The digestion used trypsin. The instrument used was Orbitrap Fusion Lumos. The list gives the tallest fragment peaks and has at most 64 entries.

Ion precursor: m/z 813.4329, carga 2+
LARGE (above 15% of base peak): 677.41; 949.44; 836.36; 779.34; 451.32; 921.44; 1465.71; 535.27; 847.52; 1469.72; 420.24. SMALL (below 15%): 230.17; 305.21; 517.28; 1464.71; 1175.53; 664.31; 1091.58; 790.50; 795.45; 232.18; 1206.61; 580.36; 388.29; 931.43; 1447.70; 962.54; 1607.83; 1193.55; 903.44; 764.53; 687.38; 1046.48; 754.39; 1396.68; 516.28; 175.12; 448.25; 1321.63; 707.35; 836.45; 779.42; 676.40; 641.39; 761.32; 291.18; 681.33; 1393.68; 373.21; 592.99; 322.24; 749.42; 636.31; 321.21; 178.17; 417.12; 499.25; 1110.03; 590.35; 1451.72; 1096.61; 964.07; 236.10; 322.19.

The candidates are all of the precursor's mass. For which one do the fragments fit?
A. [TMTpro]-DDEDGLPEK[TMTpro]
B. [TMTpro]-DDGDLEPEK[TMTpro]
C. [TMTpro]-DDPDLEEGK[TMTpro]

It is A, [TMTpro]-DDEDGLPEK[TMTpro]. b and y ion matches: 16 for A, 10 for B and 6 for C.

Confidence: 0.99
Peak identities: 677.41: y3, 949.44: b6, 836.36: b5, 779.34: b4, 451.32: y1, 921.44: a6, 535.27: b2, 847.52: y5, 420.24: b1, 305.21: tag ion, 1175.53: b8, 664.31: b3, 1091.58: y7, 790.50: y4, 1206.61: y8, 580.36: y2, 931.43: b6-H2O, 962.54: y6, 1046.48: b7, 761.32: b4-H2O, 636.31: a3, 417.12: int. DEDG